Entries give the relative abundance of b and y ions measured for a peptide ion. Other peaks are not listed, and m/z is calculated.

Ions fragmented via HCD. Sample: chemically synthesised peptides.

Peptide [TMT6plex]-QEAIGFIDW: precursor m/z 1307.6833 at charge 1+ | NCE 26
320.1241 ... 1 "y2"
358.2288 ... 9 "b1"
433.2082 ... 1 "y3"
487.2714 ... 20 "b2"
558.3085 ... 35 "b3"
671.3926 ... 57 "b4"
728.4140 ... 24 "b5"
821.4192 ... 1 "y7"
875.4824 ... 55 "b6"
950.4618 ... 1 "y8"
988.5665 ... 57 "b7"
1103.5934 ... 100 "b8"

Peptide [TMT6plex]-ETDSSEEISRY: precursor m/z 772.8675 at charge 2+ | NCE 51
182.0812 ... 4 "y1"
338.1823 ... 8 "y2"
359.2128 ... 48 "b1"
425.2143 ... 5 "y3"
460.2605 ... 20 "b2"
538.2984 ... 8 "y4"
575.2874 ... 100 "b3"
662.3195 ... 39 "b4"
667.3409 ... 5 "y5"
749.3515 ... 30 "b5"
878.3940 ... 25 "b6"
970.4476 ... 4 "y8"
1007.4366 ... 5 "b7"

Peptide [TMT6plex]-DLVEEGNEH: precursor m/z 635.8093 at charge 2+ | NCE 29
156.0768 ... 100 "y1"
285.1194 ... 14 "y2"
345.1971 ... 12 "b1"
456.1837 ... 10 "y4"
458.2812 ... 6 "b2"
557.3496 ... 19 "b3"
585.2263 ... 5 "y5"
686.3922 ... 23 "b4"
815.4348 ... 21 "b5"
872.4563 ... 19 "b6"
986.4992 ... 27 "b7"
1115.5417 ... 50 "b8"

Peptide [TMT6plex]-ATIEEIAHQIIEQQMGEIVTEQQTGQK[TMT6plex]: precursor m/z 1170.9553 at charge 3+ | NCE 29
376.2757 ... 55 "y1"
504.3343 ... 13 "y2"
547.8058 ... 24 "b8(2+)"
561.3558 ... 34 "y3"
611.8351 ... 97 "b9(2+)"
662.4034 ... 43 "y4"
668.3771 ... 87 "b10(2+)"
724.9192 ... 67 "b11(2+)"
773.4243 ... 28 "b5"
789.4404 ... 41 "b12(2+)"
790.4620 ... 43 "y5"
853.4697 ... 48 "b13(2+)"
886.5083 ... 25 "b6"
917.4990 ... 100 "b14(2+)"
918.5206 ... 71 "y6"
957.5454 ... 47 "b7"
983.0193 ... 54 "b15(2+)"
1011.5300 ... 26 "b16(2+)"
1047.5632 ... 39 "y7"
1076.0513 ... 97 "b17(2+)"
1094.6044 ... 22 "b8"
1132.5934 ... 73 "b18(2+)"
1148.6108 ... 100 "y8"
1182.1276 ... 39 "b19(2+)"
1222.6630 ... 22 "b9"
1247.6793 ... 95 "y9"
1297.1727 ... 9 "b21(2+)"
1335.7469 ... 23 "b10"
1360.7633 ... 33 "y10"
1425.2312 ... 15 "b23(2+)"
1448.8311 ... 21 "b11"
1489.8059 ... 19 "y11"
1546.8274 ... 48 "y12"
1577.8737 ... 17 "b12"
1677.8679 ... 23 "y13"
1805.9265 ... 10 "y14"

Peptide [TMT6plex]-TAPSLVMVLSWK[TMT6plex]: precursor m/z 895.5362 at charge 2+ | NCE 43
331.2179 ... 100 "b1"
376.2757 ... 51 "y1"
402.2550 ... 63 "b2"
499.3078 ... 4 "b3"
562.3550 ... 27 "y2"
586.3398 ... 40 "b4"
646.3859 ... 1 "y9(2+)"
649.3871 ... 33 "y3"
699.4238 ... 54 "b5"
762.4711 ... 18 "y4"
798.4922 ... 46 "b6"
861.5396 ... 8 "y5"
929.5328 ... 32 "b7"
992.5800 ... 7 "y6"
1028.6012 ... 11 "b8"
1091.6484 ... 2 "y7"
1141.6852 ... 3 "b9"
1228.7173 ... 1 "b10"
1388.8173 ... 1 "y10"

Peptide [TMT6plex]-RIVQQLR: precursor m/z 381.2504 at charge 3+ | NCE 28
175.1190 ... 72 "y1"
193.6393 ... 23 "b1(2+)"
250.1813 ... 4 "b2(2+)"
272.6637 ... 4 "y4(2+)"
288.2030 ... 19 "y2"
299.7155 ... 8 "b3(2+)"
363.7448 ... 24 "b4(2+)"
386.2713 ... 3 "b1"
416.2616 ... 39 "y3"
427.7741 ... 100 "b5(2+)"
484.3161 ... 44 "b6(2+)"
544.3202 ... 36 "y4"
598.4238 ... 2 "b3"
643.3886 ... 7 "y5"
726.4824 ... 2 "b4"

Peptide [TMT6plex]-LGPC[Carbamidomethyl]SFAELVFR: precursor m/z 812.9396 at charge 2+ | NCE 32
175.1190 ... 34 "y1"
322.1874 ... 6 "y2"
343.2543 ... 84 "b1"
400.2757 ... 34 "b2"
421.2558 ... 5 "y3"
497.3285 ... 1 "b3"
534.3398 ... 35 "y4"
613.3054 ... 3 "y10(2+)"
657.3591 ... 8 "b4"
663.3824 ... 3 "y5"
734.4196 ... 7 "y6"
744.3912 ... 8 "b5"
881.4880 ... 6 "y7"
891.4596 ... 15 "b6"
962.4967 ... 12 "b7"
968.5200 ... 11 "y8"
1091.5393 ... 54 "b8"
1128.5507 ... 5 "y9"
1204.6234 ... 25 "b9"
1225.6034 ... 32 "y10"
1282.6249 ... 100 "y11"
1303.6918 ... 20 "b10"
1450.7601 ... 14 "b11"

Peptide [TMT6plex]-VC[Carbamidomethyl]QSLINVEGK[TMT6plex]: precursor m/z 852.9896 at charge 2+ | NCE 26
329.2386 ... 100 "b1"
433.2972 ... 100 "y2"
775.4511 ... 50 "y5"
817.4440 ... 50 "b5"
930.5280 ... 50 "b6"
1376.7405 ... 50 "y10"

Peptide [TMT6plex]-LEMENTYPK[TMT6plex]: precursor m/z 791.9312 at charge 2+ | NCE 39
343.2543 ... 28 "b1"
376.2757 ... 19 "y1"
472.2969 ... 43 "b2"
473.3285 ... 100 "y2"
603.3373 ... 13 "b3"
636.3918 ... 10 "y3"
732.3799 ... 18 "b4"
737.4395 ... 4 "y4"
846.4229 ... 18 "b5"
851.4824 ... 4 "y5"
947.4705 ... 14 "b6"
980.5250 ... 2 "y6"
1110.5339 ... 6 "b7"
1111.5656 ... 4 "y7"
1240.6082 ... 2 "y8"